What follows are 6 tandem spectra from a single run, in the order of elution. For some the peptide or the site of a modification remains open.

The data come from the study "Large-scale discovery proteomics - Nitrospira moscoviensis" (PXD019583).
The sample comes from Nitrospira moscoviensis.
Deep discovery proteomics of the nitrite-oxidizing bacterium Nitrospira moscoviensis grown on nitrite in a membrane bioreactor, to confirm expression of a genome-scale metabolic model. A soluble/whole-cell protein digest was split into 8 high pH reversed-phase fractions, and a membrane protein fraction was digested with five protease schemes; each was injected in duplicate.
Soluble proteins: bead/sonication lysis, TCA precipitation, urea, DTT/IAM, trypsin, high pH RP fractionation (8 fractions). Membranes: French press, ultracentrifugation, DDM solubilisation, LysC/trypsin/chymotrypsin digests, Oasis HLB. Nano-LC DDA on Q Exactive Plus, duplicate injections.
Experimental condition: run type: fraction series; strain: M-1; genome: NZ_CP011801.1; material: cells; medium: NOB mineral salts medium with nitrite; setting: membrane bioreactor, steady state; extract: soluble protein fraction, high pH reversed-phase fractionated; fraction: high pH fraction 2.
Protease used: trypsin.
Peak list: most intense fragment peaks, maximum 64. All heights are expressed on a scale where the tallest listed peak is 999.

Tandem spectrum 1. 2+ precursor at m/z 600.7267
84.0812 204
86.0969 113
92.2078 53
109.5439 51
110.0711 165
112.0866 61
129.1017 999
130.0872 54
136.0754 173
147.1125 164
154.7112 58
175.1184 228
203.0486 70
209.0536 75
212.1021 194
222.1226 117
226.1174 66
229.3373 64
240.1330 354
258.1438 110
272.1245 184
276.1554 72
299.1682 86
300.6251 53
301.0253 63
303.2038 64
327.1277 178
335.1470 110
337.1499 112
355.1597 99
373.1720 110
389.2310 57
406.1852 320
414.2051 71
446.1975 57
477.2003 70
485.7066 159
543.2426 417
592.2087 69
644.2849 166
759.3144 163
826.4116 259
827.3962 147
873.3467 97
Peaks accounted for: none made
Best candidate: unassigned

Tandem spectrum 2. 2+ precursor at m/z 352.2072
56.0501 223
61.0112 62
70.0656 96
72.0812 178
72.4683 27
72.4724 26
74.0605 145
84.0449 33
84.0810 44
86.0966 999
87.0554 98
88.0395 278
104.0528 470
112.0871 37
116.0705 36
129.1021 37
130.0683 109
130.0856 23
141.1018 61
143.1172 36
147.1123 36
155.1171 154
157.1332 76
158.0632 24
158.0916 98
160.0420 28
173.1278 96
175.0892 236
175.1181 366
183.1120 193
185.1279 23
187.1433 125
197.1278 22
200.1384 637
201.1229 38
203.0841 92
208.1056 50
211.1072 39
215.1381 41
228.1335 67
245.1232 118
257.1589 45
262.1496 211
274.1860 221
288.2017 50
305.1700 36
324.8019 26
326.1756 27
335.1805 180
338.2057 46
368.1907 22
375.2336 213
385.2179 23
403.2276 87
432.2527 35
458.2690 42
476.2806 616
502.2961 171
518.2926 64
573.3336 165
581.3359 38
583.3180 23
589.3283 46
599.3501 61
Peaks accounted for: none made
Best candidate: no peptide assigned

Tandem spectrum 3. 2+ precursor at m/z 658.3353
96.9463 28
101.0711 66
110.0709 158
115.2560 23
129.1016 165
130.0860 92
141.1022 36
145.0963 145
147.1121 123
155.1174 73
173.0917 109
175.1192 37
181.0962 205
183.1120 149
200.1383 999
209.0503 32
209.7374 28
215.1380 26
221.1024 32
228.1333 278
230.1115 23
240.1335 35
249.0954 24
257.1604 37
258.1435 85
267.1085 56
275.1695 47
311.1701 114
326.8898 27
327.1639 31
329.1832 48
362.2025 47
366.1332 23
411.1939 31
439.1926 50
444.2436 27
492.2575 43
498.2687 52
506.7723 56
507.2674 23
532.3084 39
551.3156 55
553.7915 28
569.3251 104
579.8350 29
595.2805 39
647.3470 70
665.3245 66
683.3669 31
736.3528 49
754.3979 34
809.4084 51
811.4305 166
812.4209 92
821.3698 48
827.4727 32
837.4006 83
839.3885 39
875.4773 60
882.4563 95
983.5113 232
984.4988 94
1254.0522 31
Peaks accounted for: none made
Best candidate: no reliable match
Part of the spectrum fits: TAEHTELGLSQK (2+, m/z 657.34): y1 147.11, b2 173.09, y2 275.17, y3 362.20, b4 439.19, y5 532.31, b8 839.39, y8 875.48

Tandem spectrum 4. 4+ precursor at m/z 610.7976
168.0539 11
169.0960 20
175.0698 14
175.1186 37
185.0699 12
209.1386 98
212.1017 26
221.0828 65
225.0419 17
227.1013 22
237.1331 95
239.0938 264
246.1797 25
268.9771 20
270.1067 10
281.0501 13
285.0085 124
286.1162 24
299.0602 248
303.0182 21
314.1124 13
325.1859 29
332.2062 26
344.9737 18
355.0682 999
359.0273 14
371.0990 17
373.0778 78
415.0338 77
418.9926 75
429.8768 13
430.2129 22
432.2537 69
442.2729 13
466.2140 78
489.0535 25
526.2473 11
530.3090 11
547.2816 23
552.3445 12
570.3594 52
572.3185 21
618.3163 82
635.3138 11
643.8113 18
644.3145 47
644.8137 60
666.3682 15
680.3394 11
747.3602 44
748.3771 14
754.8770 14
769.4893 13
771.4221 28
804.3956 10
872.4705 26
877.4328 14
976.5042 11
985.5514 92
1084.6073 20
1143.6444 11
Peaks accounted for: none made
Best candidate: unknown

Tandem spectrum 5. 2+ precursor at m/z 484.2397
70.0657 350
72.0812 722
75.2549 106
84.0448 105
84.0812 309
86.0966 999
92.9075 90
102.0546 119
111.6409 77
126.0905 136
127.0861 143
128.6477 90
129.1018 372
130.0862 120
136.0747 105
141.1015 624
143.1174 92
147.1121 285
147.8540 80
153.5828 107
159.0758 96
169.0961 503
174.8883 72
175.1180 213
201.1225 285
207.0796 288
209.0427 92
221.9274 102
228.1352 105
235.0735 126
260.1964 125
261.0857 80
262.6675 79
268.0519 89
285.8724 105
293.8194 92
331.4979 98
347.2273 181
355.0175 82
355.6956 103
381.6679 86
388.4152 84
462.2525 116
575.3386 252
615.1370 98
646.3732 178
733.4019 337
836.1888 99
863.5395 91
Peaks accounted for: none made
Best candidate: unassigned

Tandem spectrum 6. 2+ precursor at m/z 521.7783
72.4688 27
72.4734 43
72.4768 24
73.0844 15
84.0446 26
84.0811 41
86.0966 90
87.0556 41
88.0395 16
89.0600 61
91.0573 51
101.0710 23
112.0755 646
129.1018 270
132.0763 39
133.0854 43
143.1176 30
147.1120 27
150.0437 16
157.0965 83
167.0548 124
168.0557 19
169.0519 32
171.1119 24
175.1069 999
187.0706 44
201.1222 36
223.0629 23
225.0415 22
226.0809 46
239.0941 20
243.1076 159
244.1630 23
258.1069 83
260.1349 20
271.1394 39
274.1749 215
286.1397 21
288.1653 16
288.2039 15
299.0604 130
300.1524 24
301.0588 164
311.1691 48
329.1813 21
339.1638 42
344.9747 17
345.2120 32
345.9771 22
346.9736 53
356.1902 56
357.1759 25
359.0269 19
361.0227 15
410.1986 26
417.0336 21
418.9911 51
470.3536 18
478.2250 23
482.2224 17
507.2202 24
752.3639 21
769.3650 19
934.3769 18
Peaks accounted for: none made
Best candidate: unassigned